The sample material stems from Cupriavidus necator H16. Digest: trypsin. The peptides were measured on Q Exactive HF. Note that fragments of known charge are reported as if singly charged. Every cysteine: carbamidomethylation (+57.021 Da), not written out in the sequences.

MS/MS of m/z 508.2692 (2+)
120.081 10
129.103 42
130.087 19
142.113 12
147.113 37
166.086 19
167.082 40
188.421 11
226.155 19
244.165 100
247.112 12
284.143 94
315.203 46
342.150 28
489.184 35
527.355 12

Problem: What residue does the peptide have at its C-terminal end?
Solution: Lysine, i.e. K.

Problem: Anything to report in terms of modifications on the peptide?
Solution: Yes, this peptide carries cyclisation to pyroglutamate on the N-terminus and oxidation on M4.

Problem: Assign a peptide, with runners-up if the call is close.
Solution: (pyro)-QMVM(ox)VLAPK
Reliability: 98%

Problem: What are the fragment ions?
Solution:
129.103 → y1-H2O
130.087 → y1-NH3
147.113 → y1
226.155 → y2-H2O
244.165 → y2
247.112 → internal VM(ox)
315.203 → y3
342.150 → b3
489.184 → b4
527.355 → y5

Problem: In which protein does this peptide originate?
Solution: Translation initiation factor IF-3 (infC, A0AAE5ZCV1), residues 162 to 170.

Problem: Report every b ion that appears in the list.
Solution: b3 and b4.